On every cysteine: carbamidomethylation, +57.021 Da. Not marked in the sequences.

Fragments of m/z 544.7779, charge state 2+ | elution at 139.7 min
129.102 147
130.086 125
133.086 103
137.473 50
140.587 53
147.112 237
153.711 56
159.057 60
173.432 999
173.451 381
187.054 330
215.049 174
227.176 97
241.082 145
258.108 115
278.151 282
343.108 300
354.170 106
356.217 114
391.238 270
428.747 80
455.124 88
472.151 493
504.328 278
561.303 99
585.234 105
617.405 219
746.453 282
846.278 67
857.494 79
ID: CAQ[Ammonia-loss]ELLLMK (0.55)
Observed mass: 1087.541 Da
Peaks accounted for:
129.102  y(1)-H2O
130.086  y(1)-NH3
147.112  y(1)
227.176  internal-LL
241.082  internal-Q[Ammonia-loss]E
278.151  y(2)
343.108  b(3)
356.217  internal-ELL
391.238  y(3)
455.124  b(4)-NH3
472.151  b(4)
504.328  y(4)
585.234  b(5)
617.405  y(5)
746.453  y(6)
857.494  y(7)

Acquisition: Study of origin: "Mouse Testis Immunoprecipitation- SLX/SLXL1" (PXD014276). Taxonomy: Mus musculus. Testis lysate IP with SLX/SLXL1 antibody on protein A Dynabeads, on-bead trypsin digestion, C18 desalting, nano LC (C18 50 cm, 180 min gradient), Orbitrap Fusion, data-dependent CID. The protein sample was treated with trypsin for digestion. Note that fragmentation was by HCD.